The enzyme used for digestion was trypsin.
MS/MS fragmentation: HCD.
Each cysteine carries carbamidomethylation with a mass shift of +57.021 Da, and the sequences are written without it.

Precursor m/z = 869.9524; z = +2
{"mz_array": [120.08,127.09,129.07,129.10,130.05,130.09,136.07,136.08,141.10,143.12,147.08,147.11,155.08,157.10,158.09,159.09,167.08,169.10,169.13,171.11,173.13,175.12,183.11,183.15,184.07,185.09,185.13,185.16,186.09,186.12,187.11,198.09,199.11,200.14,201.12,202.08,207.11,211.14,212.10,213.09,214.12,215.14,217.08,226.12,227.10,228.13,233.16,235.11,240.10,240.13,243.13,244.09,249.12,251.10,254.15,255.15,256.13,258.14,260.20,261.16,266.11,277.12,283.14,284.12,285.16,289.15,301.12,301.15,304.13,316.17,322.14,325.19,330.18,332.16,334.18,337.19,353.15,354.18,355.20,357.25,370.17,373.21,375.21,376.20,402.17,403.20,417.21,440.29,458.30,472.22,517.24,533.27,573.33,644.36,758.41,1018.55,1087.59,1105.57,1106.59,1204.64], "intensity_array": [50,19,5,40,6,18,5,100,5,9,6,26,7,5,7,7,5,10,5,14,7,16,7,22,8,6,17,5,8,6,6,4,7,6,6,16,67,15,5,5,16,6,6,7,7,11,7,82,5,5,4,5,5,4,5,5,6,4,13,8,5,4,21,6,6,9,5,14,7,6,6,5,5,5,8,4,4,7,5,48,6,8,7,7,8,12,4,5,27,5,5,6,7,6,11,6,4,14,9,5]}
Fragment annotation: Imm-Y = 136.08, b2 = 235.11, a2 = 207.11, Imm-F = 120.08, y3 = 357.25, y1-H2O = 129.10, y4 = 458.30, y1 = 147.11, internal-PL-CO = 183.15, internal-VNS-H2O = 283.14, y1-NH3 = 130.09, internal-VN = 214.12, internal-NS = 202.08, internal-PL = 211.14, internal-VNS = 301.15, internal-AV = 171.11, y2 = 260.20, internal-IN = 228.13, y7 = 758.41, internal-SV-H2O = 169.10, internal-AV-CO = 143.12, b3 = 334.18, internal-NA = 186.09, internal-FI = 261.16, internal-NADT = 402.17, internal-NS-H2O = 184.07, y5 = 573.33, internal-FIN = 375.21, internal-TP = 199.11, internal-FI-CO = 233.16, internal-NA-CO = 158.09, b3-H2O = 316.17, internal-AVN = 285.16, internal-VN-CO = 186.12, internal-IN-CO = 200.14, internal-SV = 187.11, internal-DT = 217.08, y6 = 644.36, y9 = 1018.55, b5-H2O = 517.24, y4-H2O = 440.29, y11 = 1204.64, y10-H2O = 1087.59
Match: YAVNSVSFINADTPLK, probability 0.99
Mods: none
Precursor error: -2.0 ppm
Matched intensity: 68%
Backbone bonds with an ion: 11 of 15
Order not shown by the fragments: Y1-A2, N4-S5, V6-S7, F8-I9